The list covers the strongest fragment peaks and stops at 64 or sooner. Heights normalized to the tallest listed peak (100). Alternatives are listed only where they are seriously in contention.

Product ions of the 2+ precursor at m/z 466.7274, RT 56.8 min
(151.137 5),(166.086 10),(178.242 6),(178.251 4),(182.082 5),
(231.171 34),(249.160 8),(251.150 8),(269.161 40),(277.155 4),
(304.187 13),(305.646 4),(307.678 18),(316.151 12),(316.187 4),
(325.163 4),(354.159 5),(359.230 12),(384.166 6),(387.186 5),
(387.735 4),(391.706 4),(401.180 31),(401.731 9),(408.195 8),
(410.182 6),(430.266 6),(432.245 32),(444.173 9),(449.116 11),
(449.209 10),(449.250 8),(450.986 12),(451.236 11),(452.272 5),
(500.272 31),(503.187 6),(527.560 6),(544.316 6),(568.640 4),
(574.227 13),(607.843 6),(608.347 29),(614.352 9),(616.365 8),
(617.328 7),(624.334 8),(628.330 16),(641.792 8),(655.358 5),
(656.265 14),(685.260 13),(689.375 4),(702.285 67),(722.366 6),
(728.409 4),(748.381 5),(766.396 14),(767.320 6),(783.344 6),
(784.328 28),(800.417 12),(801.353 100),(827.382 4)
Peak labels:
y2 +VI 231.171
y3 +Q 359.230
y4 +A 430.266
b4 503.187
b5 +A 574.227
b6 +Q 702.285
b7 +V 801.353
b6-17 685.260
b7-18 783.344
b7-17 784.328
Likeliest peptide: SWDNAQVI, 0.50 or SWDNAQVL, 0.50
The I/L forms fit the peaks equally well.
Measured neutral mass: 931.440 Da

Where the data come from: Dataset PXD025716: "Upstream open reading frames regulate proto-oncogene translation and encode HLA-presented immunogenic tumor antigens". This sample is of Homo sapiens origin. The sample: material: CD34-enriched hematopoietic progenitor cells from mobilized blood; clinical group: benign (no hematological malignancy); extract: HLA class I peptides (W6/32 immunoaffinity); method: nano-LC-MS/MS, Orbitrap Fusion Lumos, CID, positive. No digest: the peptides were measured without adding a protease. Fragmentation used: CID.